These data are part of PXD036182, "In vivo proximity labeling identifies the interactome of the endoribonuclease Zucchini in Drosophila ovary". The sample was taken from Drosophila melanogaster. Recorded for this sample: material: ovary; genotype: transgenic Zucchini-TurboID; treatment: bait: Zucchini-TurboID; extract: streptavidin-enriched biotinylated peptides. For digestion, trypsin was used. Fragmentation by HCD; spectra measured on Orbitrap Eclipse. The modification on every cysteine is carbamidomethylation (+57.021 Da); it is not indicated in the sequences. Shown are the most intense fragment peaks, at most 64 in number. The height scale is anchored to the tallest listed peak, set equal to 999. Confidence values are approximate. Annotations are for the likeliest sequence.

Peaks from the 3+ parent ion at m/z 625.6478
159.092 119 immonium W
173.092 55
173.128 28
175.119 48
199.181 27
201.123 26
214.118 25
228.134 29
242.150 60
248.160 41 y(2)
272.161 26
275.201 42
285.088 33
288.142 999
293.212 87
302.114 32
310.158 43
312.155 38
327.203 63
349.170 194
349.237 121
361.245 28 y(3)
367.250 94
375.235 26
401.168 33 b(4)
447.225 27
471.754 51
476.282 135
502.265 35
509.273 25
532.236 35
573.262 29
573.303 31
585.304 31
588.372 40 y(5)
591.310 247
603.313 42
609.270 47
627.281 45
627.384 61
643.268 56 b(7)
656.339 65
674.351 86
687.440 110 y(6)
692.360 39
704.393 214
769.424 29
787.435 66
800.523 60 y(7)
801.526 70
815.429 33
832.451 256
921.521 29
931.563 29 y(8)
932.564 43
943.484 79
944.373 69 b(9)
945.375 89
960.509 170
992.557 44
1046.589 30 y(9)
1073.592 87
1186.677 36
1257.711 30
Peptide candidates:
1. PTSDGGQWDMLVNLITK	probable, 90%
Modifications: none | Elemental formula: C82H131N21O27S | Calculated monoisotopic mass: 1873.9244 Da | Error: -1.5 ppm | Intensity explained: 12% | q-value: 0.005 | From protein: Bleomycin hydrolase (Dmel\CG1440, X2JEJ0) | Order not shown by the fragments: P1-D4, G5-Q7, N13-L14, T16-K17